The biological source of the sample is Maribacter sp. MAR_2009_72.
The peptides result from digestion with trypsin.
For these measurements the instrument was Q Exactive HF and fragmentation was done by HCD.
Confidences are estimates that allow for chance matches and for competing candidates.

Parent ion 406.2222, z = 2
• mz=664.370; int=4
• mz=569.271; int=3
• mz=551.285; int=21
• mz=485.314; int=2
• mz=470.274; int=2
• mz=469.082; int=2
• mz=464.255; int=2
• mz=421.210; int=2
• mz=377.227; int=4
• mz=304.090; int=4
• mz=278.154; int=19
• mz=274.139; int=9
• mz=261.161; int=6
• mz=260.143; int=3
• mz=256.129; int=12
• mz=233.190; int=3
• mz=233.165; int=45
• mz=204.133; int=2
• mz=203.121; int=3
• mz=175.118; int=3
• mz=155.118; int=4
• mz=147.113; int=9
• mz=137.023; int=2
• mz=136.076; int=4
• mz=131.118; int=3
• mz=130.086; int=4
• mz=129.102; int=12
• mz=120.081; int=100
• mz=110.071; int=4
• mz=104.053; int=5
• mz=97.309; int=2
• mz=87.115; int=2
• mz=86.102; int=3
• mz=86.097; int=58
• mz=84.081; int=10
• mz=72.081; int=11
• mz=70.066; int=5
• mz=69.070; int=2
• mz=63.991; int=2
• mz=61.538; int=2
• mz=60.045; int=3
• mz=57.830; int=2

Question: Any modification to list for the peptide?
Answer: Nope.

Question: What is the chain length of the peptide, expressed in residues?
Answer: Peptide length = 7 residues.

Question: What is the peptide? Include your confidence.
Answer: FLSSVMK (high)

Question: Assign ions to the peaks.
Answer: 60.05 = S immonium, 72.08 = V immonium, 84.08 = K-NH3 immonium, 86.10 = L/I immonium, 104.05 = M immonium, 120.08 = F immonium, 129.10 = y1-H2O, 130.09 = y1-NH3, 147.11 = y1, 233.17 = a2, 256.13 = int(SSV-H2O), 260.14 = y2-H2O, 261.16 = b2, 274.14 = int(SSV), 278.15 = y2, 377.23 = y3, 464.26 = y4, 551.29 = y5, 664.37 = y6